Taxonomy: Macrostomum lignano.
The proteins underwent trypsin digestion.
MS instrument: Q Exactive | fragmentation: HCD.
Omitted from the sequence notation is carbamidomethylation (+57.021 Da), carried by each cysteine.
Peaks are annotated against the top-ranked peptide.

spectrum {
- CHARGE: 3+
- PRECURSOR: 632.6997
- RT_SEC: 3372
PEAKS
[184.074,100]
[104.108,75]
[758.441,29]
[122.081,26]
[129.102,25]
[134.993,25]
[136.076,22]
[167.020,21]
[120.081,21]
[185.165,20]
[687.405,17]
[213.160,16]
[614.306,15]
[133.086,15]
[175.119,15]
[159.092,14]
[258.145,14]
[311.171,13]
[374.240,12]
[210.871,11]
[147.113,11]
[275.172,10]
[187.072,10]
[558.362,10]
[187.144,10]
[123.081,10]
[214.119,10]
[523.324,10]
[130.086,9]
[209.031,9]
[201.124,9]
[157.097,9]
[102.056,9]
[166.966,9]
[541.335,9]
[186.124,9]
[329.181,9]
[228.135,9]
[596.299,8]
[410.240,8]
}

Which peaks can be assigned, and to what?
y1 +K = 147.11 | y2 +Q = 275.17 | y3 +V = 374.24 | y5 +AL = 558.36 | y6 +E = 687.41 | y7 +A = 758.44 | b2 +VG = 157.10 | b3 +A = 228.14 | b4 +T = 329.18 | b6 +VL = 541.34 | y1-NH3 = 130.09 | y2-NH3 = 258.15 | b4-H2O = 311.17 | b5-H2O = 410.24 | b6-H2O = 523.32 | a2 = 129.10 | immonium E = 102.06

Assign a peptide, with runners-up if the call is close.
1) VGATVLVGEVNVAEALVQK	99%

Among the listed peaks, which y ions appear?
y1, y2, y3, y5, y6 and y7.

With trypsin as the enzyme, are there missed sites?
None.

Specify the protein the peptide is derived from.
TNase-like domain-containing protein (BOX15_Mlig010255g1, A0A267EPY9), residues 477 to 495; number of other genes with the same peptide: 5.

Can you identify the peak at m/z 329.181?
It is b4 at m/z 329.181: the first 4 residues (VGAT), charge 1+.